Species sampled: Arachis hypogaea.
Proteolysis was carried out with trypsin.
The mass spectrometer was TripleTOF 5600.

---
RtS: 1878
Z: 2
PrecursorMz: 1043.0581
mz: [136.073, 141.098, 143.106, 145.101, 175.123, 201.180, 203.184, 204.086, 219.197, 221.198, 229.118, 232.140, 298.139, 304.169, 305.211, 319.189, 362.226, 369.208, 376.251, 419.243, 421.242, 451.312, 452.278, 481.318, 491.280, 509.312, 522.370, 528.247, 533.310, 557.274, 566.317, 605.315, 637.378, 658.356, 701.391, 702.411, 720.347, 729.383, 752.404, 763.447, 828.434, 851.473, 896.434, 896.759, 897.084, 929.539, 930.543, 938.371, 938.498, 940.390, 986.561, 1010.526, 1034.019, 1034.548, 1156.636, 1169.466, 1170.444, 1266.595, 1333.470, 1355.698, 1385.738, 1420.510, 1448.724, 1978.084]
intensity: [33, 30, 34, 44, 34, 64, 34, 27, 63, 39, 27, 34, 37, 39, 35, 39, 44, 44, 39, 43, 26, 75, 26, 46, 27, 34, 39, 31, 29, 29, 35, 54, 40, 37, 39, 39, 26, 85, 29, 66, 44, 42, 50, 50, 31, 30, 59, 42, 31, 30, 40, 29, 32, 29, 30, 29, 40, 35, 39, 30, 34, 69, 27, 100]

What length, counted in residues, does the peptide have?
A total of 14 residues.

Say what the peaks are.
mz,ion
451.312,y1 +K(itraq8)
637.378,y3 +DA
752.404,y4 +D
851.473,y5 +V
938.498,y6 +S
362.226,b1 +(itraq8)-G
566.317,b3 +FG
729.383,b4 +Y
828.434,b5 +V
1448.724,b11
491.280,b2-H2O
701.391,a4
1034.548,precursor-NH3 2+
136.073,immonium Y
305.211,whole tag

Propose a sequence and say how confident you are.
(itraq8)-GFGYVTFASVDDAK(itraq8)
Assignment confidence: 0.90

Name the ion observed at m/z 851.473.
m/z 851.473 is labelled y5, which refers to the last 5 residues (VDDAK), charge 1+.

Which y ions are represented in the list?
y1, y3, y4, y5 and y6.

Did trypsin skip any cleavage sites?
Zero missed sites.